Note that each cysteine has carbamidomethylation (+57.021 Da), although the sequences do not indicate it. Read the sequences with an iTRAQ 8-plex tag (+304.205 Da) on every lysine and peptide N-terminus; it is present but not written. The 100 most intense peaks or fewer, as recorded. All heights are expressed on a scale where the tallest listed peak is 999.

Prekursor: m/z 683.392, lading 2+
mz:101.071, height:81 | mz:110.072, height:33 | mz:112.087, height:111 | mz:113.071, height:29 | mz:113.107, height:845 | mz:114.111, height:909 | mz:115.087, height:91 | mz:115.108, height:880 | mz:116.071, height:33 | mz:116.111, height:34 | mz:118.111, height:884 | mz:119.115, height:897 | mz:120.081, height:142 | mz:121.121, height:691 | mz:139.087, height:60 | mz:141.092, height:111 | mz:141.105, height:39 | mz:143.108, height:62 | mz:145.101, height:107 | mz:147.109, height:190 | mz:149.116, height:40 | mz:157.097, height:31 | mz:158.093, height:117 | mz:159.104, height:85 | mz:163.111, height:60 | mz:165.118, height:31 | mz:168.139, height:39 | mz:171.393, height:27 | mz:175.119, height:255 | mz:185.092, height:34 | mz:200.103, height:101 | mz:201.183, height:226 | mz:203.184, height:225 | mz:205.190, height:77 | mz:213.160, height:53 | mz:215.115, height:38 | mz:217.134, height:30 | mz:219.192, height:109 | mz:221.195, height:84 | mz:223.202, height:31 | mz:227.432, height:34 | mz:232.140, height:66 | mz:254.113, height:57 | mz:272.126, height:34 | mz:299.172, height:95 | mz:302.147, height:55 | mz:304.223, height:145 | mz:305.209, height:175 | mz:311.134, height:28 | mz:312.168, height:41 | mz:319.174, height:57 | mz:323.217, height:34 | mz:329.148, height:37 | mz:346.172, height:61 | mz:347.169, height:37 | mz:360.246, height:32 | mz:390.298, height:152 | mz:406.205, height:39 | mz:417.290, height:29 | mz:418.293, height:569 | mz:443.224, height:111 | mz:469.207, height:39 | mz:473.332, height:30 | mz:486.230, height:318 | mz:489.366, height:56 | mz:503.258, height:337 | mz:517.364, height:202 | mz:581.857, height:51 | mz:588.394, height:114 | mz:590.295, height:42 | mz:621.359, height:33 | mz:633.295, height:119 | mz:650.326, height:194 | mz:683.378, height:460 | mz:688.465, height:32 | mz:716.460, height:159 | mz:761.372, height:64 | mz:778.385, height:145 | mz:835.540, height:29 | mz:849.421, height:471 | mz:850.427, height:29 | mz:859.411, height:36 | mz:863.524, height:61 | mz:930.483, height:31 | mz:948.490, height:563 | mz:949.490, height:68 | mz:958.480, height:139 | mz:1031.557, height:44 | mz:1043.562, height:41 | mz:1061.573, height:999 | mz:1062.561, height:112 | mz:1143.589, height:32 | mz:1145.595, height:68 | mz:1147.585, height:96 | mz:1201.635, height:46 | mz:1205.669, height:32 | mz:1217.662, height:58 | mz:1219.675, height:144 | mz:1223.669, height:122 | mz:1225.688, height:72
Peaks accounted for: 101.071 = imm. Q, 112.087 = imm. R-NH3, 113.107 = reporter ion, 114.111 = reporter ion, 115.108 = reporter ion, 116.111 = reporter ion, 118.111 = reporter ion, 119.115 = reporter ion, 121.121 = reporter ion, 157.097 = internal PS-CO, 158.093 = y1-NH3, 175.119 = y1, 185.092 = internal PS, 200.103 = internal AQ, 215.115 = y2-NH3, 232.140 = y2, 254.113 = internal PSS-H2O, 272.126 = internal PSS, 299.172 = internal VAQ, 302.147 = y3-NH3, 319.174 = y3, 329.148 = internal PSSG, 347.169 = internal AQF, 390.298 = a1, 406.205 = y4, 418.293 = b1, 486.230 = y5-NH3, 489.366 = a2, 503.258 = y5, 517.364 = b2, 633.295 = y6-NH3, 650.326 = y6, 688.465 = a4, 716.460 = b4, 778.385 = y7, 835.540 = a5, 849.421 = y8, 850.427 = y8 M+1, 863.524 = b5, 930.483 = y9-H2O, 948.490 = y9, 949.490 = y9 M+1
Best match: LVAQFPSSGR
P(correct): 0.99
Lower-ranked matches: n/a
Mods: only the fixed ones | Chemical formula: C54[13C]7H100N17[15N]O17 | Monoisotopic mass: 1364.7719 Da | Share of listed intensity explained: 64% | Bond coverage: 9 of 9 | Neutral mass: 1364.769 Da | Residues the ladder does not order: none

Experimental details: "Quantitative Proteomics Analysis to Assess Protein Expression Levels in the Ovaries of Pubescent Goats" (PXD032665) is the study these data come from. Organism(s): Capra hircus. Sample conditions: strain: Anhui white goat; material: ovary; itraq mix: prepubertal and pubertal ovaries. Digestion enzyme: trypsin. The spectra were recorded on Q Exactive HF.